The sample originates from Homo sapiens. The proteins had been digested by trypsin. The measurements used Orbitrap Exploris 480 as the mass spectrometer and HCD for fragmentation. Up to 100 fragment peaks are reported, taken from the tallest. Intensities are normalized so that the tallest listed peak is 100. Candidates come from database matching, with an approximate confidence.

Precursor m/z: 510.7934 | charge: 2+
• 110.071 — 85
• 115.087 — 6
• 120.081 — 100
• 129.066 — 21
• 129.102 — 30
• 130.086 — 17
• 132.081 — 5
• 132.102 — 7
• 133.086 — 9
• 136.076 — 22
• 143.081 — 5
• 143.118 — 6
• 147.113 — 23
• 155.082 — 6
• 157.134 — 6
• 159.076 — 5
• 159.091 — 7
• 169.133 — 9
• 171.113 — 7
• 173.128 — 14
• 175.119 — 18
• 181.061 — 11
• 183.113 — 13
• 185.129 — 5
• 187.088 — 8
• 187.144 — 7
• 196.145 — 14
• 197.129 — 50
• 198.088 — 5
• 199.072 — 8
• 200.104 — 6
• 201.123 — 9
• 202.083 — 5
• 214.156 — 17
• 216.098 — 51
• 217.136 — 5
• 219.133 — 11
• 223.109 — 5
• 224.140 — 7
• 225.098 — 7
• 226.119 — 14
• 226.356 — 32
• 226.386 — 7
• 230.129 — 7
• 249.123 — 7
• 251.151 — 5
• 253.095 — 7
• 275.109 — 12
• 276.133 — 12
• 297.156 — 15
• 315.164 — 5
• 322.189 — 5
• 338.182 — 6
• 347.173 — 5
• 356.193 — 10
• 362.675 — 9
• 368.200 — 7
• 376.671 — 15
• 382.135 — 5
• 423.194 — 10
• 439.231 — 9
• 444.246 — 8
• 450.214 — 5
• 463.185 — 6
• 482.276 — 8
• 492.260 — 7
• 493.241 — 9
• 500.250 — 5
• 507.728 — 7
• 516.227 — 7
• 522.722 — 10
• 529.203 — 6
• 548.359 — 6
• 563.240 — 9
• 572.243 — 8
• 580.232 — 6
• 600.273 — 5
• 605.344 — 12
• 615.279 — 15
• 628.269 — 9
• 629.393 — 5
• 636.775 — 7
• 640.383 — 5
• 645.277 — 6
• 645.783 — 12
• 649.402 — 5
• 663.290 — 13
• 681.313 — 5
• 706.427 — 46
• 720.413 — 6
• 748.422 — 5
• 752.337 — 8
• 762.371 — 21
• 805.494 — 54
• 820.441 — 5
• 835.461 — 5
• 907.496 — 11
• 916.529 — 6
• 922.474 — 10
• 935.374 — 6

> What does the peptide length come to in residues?
Residues: 9.

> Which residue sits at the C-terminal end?
R, arginine.

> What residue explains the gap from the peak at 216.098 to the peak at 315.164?
A difference of 99.066 is observed; it matches valine (V), residue mass 99.068.

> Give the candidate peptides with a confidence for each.
1. SQVGTLLFR [secure, 99%]

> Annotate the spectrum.
120.081 = F immonium, 805.494 = y7, 216.098 = b2, 706.427 = y6, 175.119 = y1, 297.156 = b3-H2O, 199.072 = b2-NH3, 916.529 = y8-NH3, 548.359 = y4, 649.402 = y5, 315.164 = b3, 322.189 = y2, 198.088 = b2-H2O

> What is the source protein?
M-phase inducer phosphatase 2 (CDC25B, P30305), residues 72 to 80.

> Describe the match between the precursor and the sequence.
From the calculated m/z, 510.7955, an error of -4.0 ppm follows.